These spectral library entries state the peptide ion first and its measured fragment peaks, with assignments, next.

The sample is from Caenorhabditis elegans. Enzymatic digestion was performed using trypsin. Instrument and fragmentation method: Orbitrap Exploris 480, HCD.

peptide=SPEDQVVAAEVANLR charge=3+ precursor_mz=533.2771
120.080 355
129.101 257
136.075 219
171.148 563
175.118 307 y1
199.180 320
201.086 157 int(AE)
201.123 192
232.140 157
244.091 157 int(DQ)
272.123 200 int(AAE)
327.165 173
345.175 181
402.246 220 y3
470.186 156 int(PEDQ)
473.282 999 y4
494.232 199
557.216 378 b5
572.349 849 y5
583.328 178
607.316 427
628.287 177 a6
638.278 195 b6-H2O
656.285 811 b6
680.371 147
683.382 148 y6-H2O
696.413 247
701.391 659 y6
720.407 160
739.388 154
755.349 275 b7
772.426 440 y7
809.494 178
810.427 241
821.454 320
822.444 171
826.381 226 b8
843.464 677 y8
881.470 283
908.489 174
Probability: 99%

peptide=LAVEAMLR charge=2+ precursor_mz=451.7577
120.080 82
129.101 34
136.076 26
143.118 39
147.112 36
157.133 160 a2
158.091 24 y1-NH3
171.148 25
175.118 99 y1
185.128 138 b2
185.164 57
187.069 26
187.143 49
199.179 511
201.122 42
213.158 22
227.175 86
229.117 61
258.107 57
305.157 40
315.198 21
322.186 26
342.199 34
357.174 22
421.251 41
490.279 129 y4
492.292 91
531.783 26
559.355 29
563.326 292
563.776 29
619.320 201 y5
661.340 21
678.353 999
688.394 35
691.737 21
718.385 211 y6
719.400 81
789.428 109 y7
791.438 102
Probability: 90%

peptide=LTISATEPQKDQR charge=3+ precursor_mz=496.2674
120.080 22
129.102 36
136.074 18
138.066 32
142.121 19
147.112 28
158.091 21 y1-NH3
175.118 92 y1
185.091 34
187.143 100 a2
197.127 25 b2-H2O
213.086 47
215.137 65 b2
234.134 101
235.118 230
303.176 98 y2
314.132 35
317.191 36
332.134 70
386.206 28 y6(2+)
419.740 46
428.745 284
430.275 61
479.265 94
486.762 61
487.253 22
488.269 999
536.769 25 y9(2+)
543.357 49
580.284 108 y10(2+)
618.341 19
619.346 21
636.828 53 y11(2+)
644.405 240
687.352 22 y12(2+)
733.437 19
742.405 101
759.431 316
771.403 84 y6
856.483 803
Probability: 99%

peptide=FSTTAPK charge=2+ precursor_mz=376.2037
120.080 999 imm(F)
129.102 74 y1-H2O
130.085 33 y1-NH3
136.075 140
147.112 67 y1
157.132 97
162.092 48
175.119 66
185.090 33
186.122 47
201.577 35
207.111 224 a2
222.655 72
226.154 37 y2-H2O
235.107 41 b2
244.164 338 y2
315.200 46 y3
332.876 32
416.251 53 y4
517.290 184 y5
551.281 45
568.302 42
604.326 229 y6
605.318 45
669.347 36
Probability: 99%